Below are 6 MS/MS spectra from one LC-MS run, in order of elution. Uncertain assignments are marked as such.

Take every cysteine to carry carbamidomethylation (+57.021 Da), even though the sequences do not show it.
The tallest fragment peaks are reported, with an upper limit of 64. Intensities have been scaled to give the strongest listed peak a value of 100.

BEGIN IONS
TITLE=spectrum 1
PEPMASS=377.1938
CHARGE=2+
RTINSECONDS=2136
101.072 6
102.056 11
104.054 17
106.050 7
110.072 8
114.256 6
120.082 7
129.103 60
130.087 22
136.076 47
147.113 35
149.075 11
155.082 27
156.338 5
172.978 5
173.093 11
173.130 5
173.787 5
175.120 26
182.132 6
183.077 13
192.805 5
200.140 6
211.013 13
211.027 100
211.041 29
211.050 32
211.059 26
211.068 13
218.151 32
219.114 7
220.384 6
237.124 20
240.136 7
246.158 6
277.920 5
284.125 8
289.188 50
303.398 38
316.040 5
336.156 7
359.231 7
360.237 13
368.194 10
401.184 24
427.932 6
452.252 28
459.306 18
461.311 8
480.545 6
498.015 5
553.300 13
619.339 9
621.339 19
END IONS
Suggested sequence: EATYAAK (prob. 0.95)
Molecular formula: C33H52N8O12
Calculated mass: 752.3705 Da
Cleavages seen: 5 of 6
Order not fixed by the main ion series: E1-A2
Assigned peaks: 102.056 a_1, 129.103 y_1-H2O, 130.087 y_1-NH3, 136.076 immonium Y, 147.113 y_1, 173.093 a_2, 183.077 b_2-H2O, 200.140 y_2-H2O, 218.151 y_2, 284.125 b_3-H2O, 289.188 y_3, 336.156 int ATY, 452.252 y_4, 553.300 y_5

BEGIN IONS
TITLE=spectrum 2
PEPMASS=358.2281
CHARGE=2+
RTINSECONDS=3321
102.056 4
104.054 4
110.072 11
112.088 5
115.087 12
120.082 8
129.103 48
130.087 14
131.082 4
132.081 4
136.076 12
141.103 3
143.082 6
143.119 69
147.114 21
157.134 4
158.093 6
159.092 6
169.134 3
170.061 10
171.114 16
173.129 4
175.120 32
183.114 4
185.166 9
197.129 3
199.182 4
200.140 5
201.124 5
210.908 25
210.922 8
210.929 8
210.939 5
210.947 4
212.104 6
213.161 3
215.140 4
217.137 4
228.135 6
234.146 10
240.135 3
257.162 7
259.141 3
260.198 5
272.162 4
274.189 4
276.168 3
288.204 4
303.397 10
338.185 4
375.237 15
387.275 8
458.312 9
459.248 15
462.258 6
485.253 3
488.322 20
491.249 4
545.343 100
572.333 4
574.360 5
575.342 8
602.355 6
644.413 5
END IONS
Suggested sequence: AVSAIVR (prob. 0.95)
Molecular formula: C31H58N10O9
Calculated mass: 714.4388 Da
Cleavages seen: 6 of 6
Order not fixed by the main ion series: none
Assigned peaks: 112.088 immonium R-NH3, 143.119 a_2, 158.093 y_1-NH3, 171.114 b_2, 175.120 y_1, 240.135 b_3-H2O, 257.162 y_2-NH3, 272.162 int SAI, 274.189 y_2, 387.275 y_3, 458.312 y_4, 545.343 y_5, 644.413 y_6

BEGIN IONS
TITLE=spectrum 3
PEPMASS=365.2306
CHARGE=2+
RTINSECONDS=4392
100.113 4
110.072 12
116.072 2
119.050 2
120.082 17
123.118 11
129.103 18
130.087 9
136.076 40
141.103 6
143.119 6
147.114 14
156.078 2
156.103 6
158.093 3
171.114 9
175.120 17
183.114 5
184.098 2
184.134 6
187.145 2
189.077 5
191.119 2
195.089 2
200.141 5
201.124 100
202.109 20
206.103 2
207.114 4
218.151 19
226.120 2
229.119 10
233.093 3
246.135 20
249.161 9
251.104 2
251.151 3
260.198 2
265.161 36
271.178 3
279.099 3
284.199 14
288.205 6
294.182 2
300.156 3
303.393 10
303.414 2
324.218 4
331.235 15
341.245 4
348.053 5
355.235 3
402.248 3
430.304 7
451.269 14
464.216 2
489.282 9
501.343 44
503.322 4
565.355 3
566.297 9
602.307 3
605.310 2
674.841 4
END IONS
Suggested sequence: DIAVLAK (prob. 0.80)
Assigned peaks: 129.103 y_1-H2O, 130.087 y_1-NH3, 147.114 y_1, 200.141 y_2-H2O, 201.124 a_2, 218.151 y_2, 229.119 b_2, 284.199 int IAV, 300.156 b_3, 331.235 y_3, 355.235 int AVLA, 430.304 y_4, 501.343 y_5

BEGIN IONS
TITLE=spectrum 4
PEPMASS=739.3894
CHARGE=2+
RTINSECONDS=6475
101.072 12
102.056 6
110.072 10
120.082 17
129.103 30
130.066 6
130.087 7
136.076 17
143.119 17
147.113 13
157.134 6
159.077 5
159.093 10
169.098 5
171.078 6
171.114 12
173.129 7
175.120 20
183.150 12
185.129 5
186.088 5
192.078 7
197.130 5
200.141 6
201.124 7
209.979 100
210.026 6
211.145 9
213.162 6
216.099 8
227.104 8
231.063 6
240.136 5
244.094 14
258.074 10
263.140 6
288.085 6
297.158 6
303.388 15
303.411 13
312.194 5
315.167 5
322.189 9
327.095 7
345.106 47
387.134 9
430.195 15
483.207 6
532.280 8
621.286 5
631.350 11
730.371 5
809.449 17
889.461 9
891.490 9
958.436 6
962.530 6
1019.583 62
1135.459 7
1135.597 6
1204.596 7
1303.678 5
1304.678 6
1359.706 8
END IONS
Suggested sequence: unassigned

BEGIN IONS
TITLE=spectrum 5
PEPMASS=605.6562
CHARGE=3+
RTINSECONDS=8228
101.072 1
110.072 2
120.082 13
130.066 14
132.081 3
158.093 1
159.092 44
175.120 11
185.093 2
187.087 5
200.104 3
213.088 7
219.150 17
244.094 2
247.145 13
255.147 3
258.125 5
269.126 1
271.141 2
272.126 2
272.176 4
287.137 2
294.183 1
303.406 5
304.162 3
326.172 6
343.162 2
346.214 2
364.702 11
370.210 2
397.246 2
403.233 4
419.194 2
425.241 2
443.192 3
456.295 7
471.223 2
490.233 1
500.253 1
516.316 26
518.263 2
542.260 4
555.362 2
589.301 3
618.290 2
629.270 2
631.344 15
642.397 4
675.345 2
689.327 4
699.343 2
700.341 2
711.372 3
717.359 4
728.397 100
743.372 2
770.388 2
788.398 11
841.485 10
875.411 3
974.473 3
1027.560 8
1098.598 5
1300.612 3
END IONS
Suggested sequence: no confident match

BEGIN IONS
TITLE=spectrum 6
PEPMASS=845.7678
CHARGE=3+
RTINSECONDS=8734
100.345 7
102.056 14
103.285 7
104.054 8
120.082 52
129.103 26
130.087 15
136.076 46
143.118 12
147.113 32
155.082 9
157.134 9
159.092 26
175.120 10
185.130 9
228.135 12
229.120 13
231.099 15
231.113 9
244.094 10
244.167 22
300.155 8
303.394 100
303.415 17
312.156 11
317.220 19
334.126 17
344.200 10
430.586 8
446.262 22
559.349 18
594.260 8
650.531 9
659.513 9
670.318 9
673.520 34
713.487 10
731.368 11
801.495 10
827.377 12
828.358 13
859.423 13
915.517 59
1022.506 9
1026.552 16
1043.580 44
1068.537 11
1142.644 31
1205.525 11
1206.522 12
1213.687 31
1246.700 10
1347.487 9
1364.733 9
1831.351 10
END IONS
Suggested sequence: no confident match

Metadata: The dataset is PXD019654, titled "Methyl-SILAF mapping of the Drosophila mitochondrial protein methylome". organism=Drosophila melanogaster. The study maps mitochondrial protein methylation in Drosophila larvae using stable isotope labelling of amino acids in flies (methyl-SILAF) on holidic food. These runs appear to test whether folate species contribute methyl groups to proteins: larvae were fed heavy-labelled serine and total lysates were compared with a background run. Digested with trypsin. For these spectra the fragmentation method was HCD.